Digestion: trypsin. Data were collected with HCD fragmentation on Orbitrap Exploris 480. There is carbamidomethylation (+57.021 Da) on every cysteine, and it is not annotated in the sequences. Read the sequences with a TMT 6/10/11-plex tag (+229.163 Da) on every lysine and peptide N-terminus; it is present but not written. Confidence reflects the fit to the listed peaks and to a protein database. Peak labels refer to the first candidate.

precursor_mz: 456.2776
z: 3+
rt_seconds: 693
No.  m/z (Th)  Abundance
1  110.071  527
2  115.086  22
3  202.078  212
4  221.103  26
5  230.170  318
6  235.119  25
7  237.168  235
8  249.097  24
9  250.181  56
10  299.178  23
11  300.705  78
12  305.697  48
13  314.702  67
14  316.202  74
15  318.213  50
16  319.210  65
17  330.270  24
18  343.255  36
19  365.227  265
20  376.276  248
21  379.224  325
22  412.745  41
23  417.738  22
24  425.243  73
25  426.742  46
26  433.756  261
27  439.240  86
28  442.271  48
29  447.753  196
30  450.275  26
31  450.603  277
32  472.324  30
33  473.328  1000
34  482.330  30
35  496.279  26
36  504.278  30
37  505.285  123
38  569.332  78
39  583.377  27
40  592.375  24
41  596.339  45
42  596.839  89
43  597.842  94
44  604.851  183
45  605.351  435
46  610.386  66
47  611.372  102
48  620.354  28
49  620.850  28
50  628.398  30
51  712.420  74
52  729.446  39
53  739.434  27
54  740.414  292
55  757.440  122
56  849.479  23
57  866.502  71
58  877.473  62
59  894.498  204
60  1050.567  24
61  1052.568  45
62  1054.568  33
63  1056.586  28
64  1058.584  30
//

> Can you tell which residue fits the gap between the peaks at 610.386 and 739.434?
Between the peaks lies a gap of 129.048, matching glutamate (E), for which the residue mass is 129.043.

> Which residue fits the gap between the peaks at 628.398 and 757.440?
The residue matching the gap of 129.042 is glutamate (E), residue mass 129.043.

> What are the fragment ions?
[(376.276, "y(1) +K"), (473.328, "y(2) +P"), (237.168, "y(2)++"), (610.386, "y(3) +H"), (305.697, "y(3)++"), (739.434, "y(4) +E"), (343.255, "b(1) +I"), (250.181, "b(2)++ +R"), (628.398, "b(3) +E"), (314.702, "b(3)++"), (757.440, "b(4) +E"), (379.224, "b(4)++"), (894.498, "b(5) +H"), (447.753, "b(5)++"), (496.279, "b(6)++ +P"), (592.375, "y(3)-H2O"), (504.278, "y(6)-NH3++"), (482.330, "b(2)-NH3"), (611.372, "b(3)-NH3"), (740.414, "b(4)-NH3"), (877.473, "b(5)-NH3"), (439.240, "b(5)-NH3++"), (729.446, "a(4)"), (866.502, "a(5)"), (450.275, "parent-H2O+++"), (450.603, "parent-NH3+++"), (235.119, "int HP"), (110.071, "Imm-H"), (230.170, "cleaved tag")]

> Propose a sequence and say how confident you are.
{"IREEHPK": "99%"}

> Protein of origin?
YigZ family protein (EU348_14230, A0A411DPP1, Chryseobacterium indologenes), residues 44 to 50.

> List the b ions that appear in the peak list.
b1, b2, b3, b4, b5 and b6.

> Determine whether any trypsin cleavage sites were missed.
Count: 1. Location: after R2.